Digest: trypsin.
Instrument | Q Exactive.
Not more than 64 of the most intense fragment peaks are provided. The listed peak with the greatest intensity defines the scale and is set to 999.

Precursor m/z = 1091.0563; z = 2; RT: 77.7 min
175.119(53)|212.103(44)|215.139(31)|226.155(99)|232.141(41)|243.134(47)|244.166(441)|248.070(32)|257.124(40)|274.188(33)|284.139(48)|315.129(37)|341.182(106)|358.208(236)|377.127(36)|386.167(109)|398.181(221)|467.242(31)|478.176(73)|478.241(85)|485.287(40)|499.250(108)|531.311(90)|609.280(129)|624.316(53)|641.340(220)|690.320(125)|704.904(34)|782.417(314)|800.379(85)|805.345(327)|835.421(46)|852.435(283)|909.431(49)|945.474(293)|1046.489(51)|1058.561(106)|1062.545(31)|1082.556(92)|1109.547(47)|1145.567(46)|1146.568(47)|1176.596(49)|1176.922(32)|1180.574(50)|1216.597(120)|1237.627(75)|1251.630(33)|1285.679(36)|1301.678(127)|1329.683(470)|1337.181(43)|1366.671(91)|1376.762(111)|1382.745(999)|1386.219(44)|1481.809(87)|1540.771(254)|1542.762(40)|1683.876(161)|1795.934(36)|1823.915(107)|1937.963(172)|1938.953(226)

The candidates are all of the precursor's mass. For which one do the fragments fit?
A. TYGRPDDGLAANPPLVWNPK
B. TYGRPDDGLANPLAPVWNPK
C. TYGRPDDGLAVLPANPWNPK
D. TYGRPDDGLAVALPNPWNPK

D, that is, TYGRPDDGLAVALPNPWNPK. For the b and y ions, the match counts are 10 for A, 10 for B, 13 for C and 15 for D.

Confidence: 0.99
Fragment ions:
b13+	1329.683
y2+	244.166
b7+	805.345
y7+	852.435
b15+	1540.771
y3+	358.208
b18+ M+1	1938.953
int NPW	398.181
y5+	641.340
b18+	1937.963
int PNPWN	609.280
a13+	1301.678
b6+	690.320
b12+	1216.597
y13+	1376.762
b17+	1823.915
y3-NH3+	341.182
y2-H2O+	226.155
parent-NH3++	1082.556
b4+	478.241
y5-NH3+	624.316
b10+	1046.489
int PW	284.139
b11+ M+1	1146.568
b11+	1145.567
int PN	212.103